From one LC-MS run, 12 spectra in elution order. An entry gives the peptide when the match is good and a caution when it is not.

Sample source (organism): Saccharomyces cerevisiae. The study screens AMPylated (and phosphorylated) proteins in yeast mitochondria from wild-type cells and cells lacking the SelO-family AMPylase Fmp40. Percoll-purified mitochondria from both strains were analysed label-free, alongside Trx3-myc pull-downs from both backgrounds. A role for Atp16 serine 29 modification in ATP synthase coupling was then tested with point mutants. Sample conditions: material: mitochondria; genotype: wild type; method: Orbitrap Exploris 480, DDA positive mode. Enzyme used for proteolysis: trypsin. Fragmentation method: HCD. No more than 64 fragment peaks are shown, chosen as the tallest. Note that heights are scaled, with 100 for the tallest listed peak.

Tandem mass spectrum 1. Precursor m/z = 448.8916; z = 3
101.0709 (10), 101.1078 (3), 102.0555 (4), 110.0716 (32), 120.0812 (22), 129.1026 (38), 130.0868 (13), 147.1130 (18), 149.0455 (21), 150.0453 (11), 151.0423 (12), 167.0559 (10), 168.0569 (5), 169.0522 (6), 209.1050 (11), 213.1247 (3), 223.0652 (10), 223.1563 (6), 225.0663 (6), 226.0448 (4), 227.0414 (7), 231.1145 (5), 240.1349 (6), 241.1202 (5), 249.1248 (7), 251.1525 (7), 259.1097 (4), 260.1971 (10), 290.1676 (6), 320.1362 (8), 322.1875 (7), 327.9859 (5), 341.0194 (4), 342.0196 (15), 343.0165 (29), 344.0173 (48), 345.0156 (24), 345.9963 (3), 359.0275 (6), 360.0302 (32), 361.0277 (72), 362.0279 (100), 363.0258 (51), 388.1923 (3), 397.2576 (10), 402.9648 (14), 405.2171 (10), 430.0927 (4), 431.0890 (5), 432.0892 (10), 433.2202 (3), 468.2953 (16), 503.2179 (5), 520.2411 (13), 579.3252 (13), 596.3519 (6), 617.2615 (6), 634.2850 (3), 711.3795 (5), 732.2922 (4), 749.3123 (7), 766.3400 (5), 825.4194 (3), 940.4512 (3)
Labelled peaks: imm(Q) = 101.0709, a1+ = 101.1078, imm(E) = 102.0555, imm(H) = 110.0716, imm(F) = 120.0812, y1-H2O+ = 129.1026, y1-NH3+ = 130.0868, y1+ = 147.1130, b2-H2O+ = 240.1349, b2-NH3+ = 241.1202, y2+ = 260.1971, y5-NH3++ = 290.1676, AHI internal = 322.1875, y3+ = 397.2576, b3+ = 405.2171, y4+ = 468.2953, b4-NH3+ = 503.2179, b4+ = 520.2411, y5-NH3+ = 579.3252, y5+ = 596.3519, b5-NH3+ = 617.2615, b5+ = 634.2850, y6+ = 711.3795, b6-NH3+ = 732.2922, b6+ = 749.3123, y7+ = 825.4194, y8+ = 940.4512
Sequences that fit:
* KEFDNDQAHIK, 99%
Chemical formula: C58H89N17O20
Bonds covered: 8 of 10
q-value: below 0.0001
Measured neutral mass: 1343.653 Da

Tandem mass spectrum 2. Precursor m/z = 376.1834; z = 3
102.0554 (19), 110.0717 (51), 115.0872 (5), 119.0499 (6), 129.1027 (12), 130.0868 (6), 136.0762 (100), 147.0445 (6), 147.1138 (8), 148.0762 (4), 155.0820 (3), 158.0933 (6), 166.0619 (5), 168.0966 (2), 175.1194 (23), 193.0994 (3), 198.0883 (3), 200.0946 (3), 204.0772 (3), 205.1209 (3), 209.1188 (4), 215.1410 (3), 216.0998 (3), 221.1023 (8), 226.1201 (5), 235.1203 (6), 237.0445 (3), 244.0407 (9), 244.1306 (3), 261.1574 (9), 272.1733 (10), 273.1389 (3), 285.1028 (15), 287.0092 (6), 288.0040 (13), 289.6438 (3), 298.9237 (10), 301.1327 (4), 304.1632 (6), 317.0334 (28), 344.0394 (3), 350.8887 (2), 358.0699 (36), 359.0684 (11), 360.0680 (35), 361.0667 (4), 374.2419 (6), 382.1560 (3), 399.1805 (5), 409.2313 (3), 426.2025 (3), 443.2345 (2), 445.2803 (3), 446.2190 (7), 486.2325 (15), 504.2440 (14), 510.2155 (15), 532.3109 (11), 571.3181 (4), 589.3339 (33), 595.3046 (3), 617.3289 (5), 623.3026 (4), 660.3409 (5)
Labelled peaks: imm(E) = 102.0554, imm(H) = 110.0717, y1-NH3+ = 158.0933, y1+ = 175.1194, b2-CH4SO+ = 221.1023, b2+ = 285.1028, y2+ = 304.1632, b3+ = 382.1560, b4-CH4SO+ = 446.2190, y4-H2O+ = 486.2325, y4+ = 504.2440, b4+ = 510.2155, a5+ = 595.3046, y5+ = 617.3289, b5+ = 623.3026
Sequences that fit:
* M[Oxidation]HPQLEAER, 99%
Chemical formula: C46H75N15O16S
Bonds covered: 6 of 8
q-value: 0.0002
Measured neutral mass: 1125.528 Da

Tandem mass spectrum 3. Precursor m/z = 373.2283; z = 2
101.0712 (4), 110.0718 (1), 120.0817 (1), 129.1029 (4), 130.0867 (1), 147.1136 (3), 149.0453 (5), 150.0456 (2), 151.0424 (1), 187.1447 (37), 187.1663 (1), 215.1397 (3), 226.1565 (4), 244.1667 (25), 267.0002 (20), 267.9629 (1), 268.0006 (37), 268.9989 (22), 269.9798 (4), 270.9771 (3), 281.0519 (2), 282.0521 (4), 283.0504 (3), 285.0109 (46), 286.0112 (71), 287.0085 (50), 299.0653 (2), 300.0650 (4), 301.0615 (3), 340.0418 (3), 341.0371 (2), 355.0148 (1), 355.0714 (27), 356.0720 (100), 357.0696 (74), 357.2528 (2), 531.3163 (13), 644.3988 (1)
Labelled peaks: y1-H2O+ = 129.1029, y1-NH3+ = 130.0867, y1+ = 147.1136, a2+ = 187.1447, b2+ = 215.1397, y2-H2O+ = 226.1565, y2+ = 244.1667, y3+ = 357.2528, y5+ = 531.3163, y6+ = 644.3988
Sequences that fit:
* TISSIPK, 90%
Chemical formula: C33H60N8O11
Bonds covered: 5 of 6
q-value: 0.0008
Measured neutral mass: 744.442 Da

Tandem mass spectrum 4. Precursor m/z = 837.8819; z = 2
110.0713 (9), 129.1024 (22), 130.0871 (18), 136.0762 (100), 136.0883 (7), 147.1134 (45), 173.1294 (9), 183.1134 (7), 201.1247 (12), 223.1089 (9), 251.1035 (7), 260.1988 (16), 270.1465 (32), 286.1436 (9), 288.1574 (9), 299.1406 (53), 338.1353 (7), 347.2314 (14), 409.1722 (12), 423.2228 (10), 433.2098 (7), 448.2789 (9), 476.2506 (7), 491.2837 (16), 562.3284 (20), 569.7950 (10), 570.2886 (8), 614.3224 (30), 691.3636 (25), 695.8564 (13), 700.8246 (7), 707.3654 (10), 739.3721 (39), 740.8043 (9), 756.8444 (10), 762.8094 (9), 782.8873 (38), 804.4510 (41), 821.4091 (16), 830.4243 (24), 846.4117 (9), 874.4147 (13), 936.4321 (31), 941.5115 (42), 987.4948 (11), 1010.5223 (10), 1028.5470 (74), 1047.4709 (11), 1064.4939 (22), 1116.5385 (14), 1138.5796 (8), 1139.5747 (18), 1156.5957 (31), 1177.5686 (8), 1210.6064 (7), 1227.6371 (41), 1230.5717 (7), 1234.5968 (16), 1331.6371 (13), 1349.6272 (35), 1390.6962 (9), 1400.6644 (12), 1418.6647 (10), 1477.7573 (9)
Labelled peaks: y1-H2O+ = 129.1024, y1-NH3+ = 130.0871, imm(Y) = 136.0762, y1+ = 147.1134, TSV-H2O internal = 270.1465, TSV internal = 288.1574, a2+ = 299.1406, y5+ = 491.2837, y7+ = 707.3654, y8+ = 821.4091, y9+ = 936.4321, y10-NH3+ = 1047.4709, y10+ = 1064.4939, y11+ = 1177.5686, y12+ = 1234.5968
Sequences that fit:
* YYNGLQDNSEGTSVK, 90%
Chemical formula: C71H107N19O28
Bonds covered: 8 of 14
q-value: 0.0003
Measured neutral mass: 1673.749 Da

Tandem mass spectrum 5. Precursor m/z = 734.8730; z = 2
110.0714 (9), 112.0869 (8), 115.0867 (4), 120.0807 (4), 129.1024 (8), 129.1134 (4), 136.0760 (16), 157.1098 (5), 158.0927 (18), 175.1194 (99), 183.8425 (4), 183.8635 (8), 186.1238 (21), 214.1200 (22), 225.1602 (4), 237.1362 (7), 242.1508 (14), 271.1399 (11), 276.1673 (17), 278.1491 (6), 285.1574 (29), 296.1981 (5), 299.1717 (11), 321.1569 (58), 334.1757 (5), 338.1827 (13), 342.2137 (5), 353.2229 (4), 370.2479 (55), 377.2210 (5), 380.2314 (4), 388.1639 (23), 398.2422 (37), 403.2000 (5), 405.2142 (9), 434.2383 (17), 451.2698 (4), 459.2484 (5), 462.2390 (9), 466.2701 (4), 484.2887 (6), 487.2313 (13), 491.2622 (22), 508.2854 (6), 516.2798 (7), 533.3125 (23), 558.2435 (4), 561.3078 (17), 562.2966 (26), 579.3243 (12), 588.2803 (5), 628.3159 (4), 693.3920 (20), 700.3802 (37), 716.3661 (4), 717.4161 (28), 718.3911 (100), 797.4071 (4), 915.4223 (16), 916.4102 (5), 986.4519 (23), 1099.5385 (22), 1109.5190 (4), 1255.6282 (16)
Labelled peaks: imm(H) = 110.0714, imm(R-NH3) = 112.0869, imm(R) = 129.1134, y1-H2O+ = 157.1098, y1-NH3+ = 158.0927, y1+ = 175.1194, a2+ = 186.1238, b2+ = 214.1200, LAG internal = 242.1508, b3+ = 271.1399, b5-NH3+ = 466.2701, y4+ = 558.2435, y12++ = 628.3159, y8+ = 915.4223, y9+ = 986.4519, y10+ = 1099.5385, y12+ = 1255.6282
Sequences that fit:
* NVGVLAGNSVHMDR, 99%
Chemical formula: C60H101N21O20S
Bonds covered: 7 of 13
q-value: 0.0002
Measured neutral mass: 1467.731 Da

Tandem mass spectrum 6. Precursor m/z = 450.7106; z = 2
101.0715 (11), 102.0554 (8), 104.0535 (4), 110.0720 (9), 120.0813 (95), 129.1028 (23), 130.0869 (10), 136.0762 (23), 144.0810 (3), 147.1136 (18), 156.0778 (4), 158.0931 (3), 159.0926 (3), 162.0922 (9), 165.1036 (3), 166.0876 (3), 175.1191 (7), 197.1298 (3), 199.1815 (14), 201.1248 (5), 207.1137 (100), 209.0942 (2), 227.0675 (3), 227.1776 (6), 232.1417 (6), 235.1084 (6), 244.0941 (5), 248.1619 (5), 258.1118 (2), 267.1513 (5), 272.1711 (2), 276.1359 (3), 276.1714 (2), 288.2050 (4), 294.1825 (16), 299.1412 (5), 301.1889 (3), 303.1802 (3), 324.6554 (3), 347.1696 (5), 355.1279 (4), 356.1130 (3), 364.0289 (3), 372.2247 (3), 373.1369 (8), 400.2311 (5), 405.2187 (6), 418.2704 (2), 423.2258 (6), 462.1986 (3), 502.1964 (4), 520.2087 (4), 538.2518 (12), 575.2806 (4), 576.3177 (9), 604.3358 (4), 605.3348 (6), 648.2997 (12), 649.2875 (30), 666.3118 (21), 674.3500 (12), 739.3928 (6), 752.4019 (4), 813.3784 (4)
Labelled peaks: imm(Q) = 101.0715, imm(E) = 102.0554, imm(F) = 120.0813, y1-H2O+ = 129.1028, y1-NH3+ = 130.0869, y1+ = 147.1136, a2+ = 207.1137, b2+ = 235.1084, QD internal = 244.0941, FQ internal = 276.1359, y2-H2O+ = 276.1714, y2+ = 294.1825, y5-H2O++ = 324.6554, QDE-H2O internal = 355.1279, QDE internal = 373.1369, y3-H2O+ = 405.2187, y3+ = 423.2258, FQDE internal = 520.2087, y4+ = 538.2518, y5-H2O+ = 648.2997, y5-NH3+ = 649.2875, y5+ = 666.3118, y6+ = 813.3784
Sequences that fit:
* SFQDEFK, 99%
Chemical formula: C41H57N9O14
Bonds covered: 6 of 6
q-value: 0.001
Measured neutral mass: 899.407 Da

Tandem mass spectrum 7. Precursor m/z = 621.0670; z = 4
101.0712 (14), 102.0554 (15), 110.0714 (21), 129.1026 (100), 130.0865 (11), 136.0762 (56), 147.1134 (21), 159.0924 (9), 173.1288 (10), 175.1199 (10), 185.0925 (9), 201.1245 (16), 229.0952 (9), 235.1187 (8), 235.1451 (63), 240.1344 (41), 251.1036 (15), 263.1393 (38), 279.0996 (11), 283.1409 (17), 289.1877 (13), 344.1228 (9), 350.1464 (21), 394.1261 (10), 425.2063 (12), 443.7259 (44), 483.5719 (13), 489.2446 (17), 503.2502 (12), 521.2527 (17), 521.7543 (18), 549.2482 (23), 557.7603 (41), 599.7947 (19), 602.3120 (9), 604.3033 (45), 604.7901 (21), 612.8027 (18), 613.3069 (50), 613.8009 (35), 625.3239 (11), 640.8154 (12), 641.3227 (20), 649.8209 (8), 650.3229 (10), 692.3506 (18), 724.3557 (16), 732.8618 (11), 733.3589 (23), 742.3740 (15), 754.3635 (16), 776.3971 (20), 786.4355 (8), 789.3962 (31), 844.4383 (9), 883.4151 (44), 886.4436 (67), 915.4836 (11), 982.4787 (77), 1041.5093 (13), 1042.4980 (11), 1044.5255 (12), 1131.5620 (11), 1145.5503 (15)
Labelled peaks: imm(Q) = 101.0712, a1+ = 102.0554, imm(H) = 110.0714, y1-H2O+ = 129.1026, y1-NH3+ = 130.0865, y1+ = 147.1134, imm(W) = 159.0924, y2-NH3+ = 201.1245, b2-H2O+ = 240.1344, PGQ internal = 283.1409, y3+ = 289.1877, PHD internal = 350.1464, y8++ = 443.7259, b11-H2O++ = 640.8154, b11++ = 649.8209, b11++ 13C = 650.3229, b13-H2O++ = 732.8618, y7+ = 789.3962, y8+ = 886.4436
Sequences that fit:
* EKPMLHNVPHDPSLPGQWEAAK, 90%
Chemical formula: C111H169N31O32S
Bonds covered: 5 of 21
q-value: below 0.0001
Measured neutral mass: 2480.239 Da

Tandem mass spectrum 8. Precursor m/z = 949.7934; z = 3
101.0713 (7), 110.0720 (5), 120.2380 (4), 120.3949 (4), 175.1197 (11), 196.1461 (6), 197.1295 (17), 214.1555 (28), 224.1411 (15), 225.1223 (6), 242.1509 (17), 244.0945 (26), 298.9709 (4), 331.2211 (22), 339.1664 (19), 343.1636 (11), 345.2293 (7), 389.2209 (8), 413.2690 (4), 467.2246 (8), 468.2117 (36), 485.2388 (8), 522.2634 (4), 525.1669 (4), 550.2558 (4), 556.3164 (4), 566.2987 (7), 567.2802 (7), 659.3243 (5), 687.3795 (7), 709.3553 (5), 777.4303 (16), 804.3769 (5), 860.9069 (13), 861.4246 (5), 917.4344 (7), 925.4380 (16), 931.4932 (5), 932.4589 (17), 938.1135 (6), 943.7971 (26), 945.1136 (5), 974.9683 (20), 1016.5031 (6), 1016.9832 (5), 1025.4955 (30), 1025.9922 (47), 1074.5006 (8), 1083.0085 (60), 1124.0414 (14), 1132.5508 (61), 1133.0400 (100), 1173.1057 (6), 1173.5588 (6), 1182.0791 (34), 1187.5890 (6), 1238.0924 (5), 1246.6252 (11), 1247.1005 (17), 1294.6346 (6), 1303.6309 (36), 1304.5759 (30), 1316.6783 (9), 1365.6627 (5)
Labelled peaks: a1+ = 101.0713, y1+ = 175.1197, a2+ = 214.1555, b2-H2O+ = 224.1411, b2-NH3+ = 225.1223, b2+ = 242.1509, NE internal = 244.0945, y2+ = 331.2211, b3-NH3+ = 339.1664, NEV internal = 343.1636, y7++ = 467.2246, b4-NH3+ = 468.2117, b4+ = 485.2388, y8-H2O++ = 522.2634, b5-H2O+ = 566.2987, b5-NH3+ = 567.2802, y5-NH3+ = 659.3243, y14++ = 860.9069, y15++ = 925.4380, precursor-H2O+++ = 943.7971, y16++ = 974.9683, y17-H2O++ = 1016.5031, y17-NH3++ = 1016.9832, y17++ = 1025.4955, y17++ 13C = 1025.9922, y18-NH3++ = 1074.5006, y18++ = 1083.0085, y19-NH3++ = 1124.0414, y19++ = 1132.5508, y9-NH3+ = 1173.5588, y20++ = 1182.0791, y21-NH3++ = 1238.0924, y22-H2O++ = 1294.6346, y22++ = 1303.6309
Sequences that fit:
* QLNEVVDTVEENVSTEKEQETDRR, 90%
Chemical formula: C115H191N35O49
Bonds covered: 11 of 23
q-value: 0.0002
Measured neutral mass: 2846.358 Da

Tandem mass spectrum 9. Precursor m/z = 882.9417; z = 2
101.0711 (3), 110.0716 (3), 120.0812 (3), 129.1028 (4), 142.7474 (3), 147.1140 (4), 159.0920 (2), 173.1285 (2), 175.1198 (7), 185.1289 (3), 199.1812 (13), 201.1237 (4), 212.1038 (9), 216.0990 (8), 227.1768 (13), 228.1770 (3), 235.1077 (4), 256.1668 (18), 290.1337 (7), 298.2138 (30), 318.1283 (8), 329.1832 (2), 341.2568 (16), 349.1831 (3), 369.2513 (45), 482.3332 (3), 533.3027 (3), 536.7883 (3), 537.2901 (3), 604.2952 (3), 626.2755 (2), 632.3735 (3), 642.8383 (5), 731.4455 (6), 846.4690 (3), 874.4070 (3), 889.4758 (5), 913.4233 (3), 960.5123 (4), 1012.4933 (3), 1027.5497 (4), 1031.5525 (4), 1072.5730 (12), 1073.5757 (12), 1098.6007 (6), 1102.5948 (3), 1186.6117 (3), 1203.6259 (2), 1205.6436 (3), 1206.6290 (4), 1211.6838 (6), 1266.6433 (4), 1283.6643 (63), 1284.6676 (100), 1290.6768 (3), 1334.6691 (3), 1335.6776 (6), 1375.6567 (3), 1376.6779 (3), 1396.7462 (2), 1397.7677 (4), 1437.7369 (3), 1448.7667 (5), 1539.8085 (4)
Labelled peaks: imm(F) = 120.0812, imm(W) = 159.0920, y1+ = 175.1198, a2+ = 290.1337, b2+ = 318.1283, y10+ = 1205.6436, y11+ = 1334.6691
Sequences that fit:
* MWLEENNNTFVVIR, 90%
Chemical formula: C79H121N21O23S
Bonds covered: 4 of 13
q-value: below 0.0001
Measured neutral mass: 1763.869 Da

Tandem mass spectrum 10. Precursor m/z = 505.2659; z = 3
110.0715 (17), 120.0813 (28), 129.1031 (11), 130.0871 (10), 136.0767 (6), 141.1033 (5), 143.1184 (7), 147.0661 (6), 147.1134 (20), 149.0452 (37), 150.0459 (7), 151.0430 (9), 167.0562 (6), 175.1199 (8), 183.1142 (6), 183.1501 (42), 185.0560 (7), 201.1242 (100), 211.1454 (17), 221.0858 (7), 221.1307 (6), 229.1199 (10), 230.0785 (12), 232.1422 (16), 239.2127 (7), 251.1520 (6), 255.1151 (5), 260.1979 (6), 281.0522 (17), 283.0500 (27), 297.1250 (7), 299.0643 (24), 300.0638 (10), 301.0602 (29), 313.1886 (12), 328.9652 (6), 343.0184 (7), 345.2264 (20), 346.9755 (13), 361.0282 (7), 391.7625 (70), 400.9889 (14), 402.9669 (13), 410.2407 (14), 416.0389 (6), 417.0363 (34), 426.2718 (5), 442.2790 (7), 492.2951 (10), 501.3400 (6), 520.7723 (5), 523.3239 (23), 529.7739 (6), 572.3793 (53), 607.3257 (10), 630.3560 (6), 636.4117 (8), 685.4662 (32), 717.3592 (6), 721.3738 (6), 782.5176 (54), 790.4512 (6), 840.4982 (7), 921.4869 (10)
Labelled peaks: imm(H) = 110.0715, imm(F) = 120.0813, y1+ = 175.1199, b2+ = 230.0785, y2+ = 232.1422, y3+ = 345.2264, y4+ = 492.2951, y9-H2O++ = 520.7723, y9++ = 529.7739, y5+ = 607.3257, y6+ = 721.3738, y8+ = 921.4869
Sequences that fit:
* DNILHSLNDFIGR, 90%
Chemical formula: C66H104N20O21
Bonds covered: 9 of 12
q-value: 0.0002
Measured neutral mass: 1512.776 Da
Apparently also in the isolation window: DLPIAQLIK [z=2] - y1+ = 147.1134, b2+ = 229.1199, y2+ = 260.1979, y4+ = 501.3400, y5+ = 572.3793, y6+ = 685.4662, y7+ = 782.5176

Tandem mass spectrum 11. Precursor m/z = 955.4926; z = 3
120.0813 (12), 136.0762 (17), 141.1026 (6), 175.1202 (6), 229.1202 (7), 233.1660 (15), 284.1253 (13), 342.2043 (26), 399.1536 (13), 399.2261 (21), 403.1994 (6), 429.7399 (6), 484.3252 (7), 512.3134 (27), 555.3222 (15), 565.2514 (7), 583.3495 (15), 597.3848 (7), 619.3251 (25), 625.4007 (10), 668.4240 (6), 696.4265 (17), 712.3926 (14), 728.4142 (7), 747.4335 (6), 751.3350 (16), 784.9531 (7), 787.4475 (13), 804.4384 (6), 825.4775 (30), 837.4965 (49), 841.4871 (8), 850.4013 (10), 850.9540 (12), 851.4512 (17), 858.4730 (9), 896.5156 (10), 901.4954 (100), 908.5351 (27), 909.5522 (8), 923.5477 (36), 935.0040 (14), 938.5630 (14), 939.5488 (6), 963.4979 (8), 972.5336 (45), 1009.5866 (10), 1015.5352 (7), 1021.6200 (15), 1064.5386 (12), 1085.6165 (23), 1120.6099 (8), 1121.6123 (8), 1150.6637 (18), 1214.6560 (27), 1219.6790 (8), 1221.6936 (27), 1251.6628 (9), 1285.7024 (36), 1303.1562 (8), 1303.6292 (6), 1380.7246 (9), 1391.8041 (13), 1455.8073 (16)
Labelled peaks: imm(F) = 120.0813, y1+ = 175.1202, a2+ = 233.1660, y5+ = 565.2514, y6+ = 751.3350, y7+ = 850.4013, y8+ = 963.4979, y9+ = 1064.5386
Sequences that fit:
* FLPTGPIAHLPMPENNATLVWSSSER, 60%
Measured neutral mass: 2863.456 Da

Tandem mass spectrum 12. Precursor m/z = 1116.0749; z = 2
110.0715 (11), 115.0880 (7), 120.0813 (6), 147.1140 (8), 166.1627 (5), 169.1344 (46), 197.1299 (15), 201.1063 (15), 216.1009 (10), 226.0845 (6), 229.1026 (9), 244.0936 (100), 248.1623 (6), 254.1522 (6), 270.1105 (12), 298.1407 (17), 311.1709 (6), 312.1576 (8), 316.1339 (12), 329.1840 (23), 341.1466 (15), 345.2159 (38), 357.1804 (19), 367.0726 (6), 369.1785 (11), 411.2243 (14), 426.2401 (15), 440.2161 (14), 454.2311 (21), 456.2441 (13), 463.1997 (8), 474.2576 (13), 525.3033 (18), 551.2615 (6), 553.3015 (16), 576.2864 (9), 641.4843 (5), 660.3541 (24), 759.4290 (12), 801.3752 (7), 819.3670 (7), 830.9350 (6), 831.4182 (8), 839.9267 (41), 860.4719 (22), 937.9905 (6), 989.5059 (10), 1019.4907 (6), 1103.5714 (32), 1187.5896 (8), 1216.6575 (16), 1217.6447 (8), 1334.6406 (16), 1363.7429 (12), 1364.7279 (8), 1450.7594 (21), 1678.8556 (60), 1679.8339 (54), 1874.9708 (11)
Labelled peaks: imm(F) = 120.0813, y1+ = 147.1140, PV-CO internal = 169.1344, PV internal = 197.1299, PM-CO internal = 201.1063, a3+ = 216.1009, b3-H2O+ = 226.0845, PM internal = 229.1026, b3+ = 244.0936, y2+ = 248.1623, PMS internal = 316.1339, a4+ = 329.1840, y3+ = 345.2159, b4+ = 357.1804, a5+ = 426.2401, b5+ = 454.2311, y4-H2O+ = 456.2441, y4+ = 474.2576, a6+ = 525.3033, b6+ = 553.3015, PMSFL internal = 576.2864, y6+ = 660.3541, y7+ = 759.4290, y15-H2O++ = 830.9350, y15-NH3++ = 831.4182, y15++ = 839.9267, y8+ = 860.4719, y17++ = 937.9905, y9+ = 989.5059, y10+ = 1103.5714, y11+ = 1216.6575, y12+ = 1363.7429, y13+ = 1450.7594, y15+ = 1678.8556, y17+ = 1874.9708
Sequences that fit:
* GDALPVPMSFLNETVSVEPTK, 99%
Chemical formula: C99H159N23O33S
Bonds covered: 16 of 20
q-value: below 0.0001
Measured neutral mass: 2230.135 Da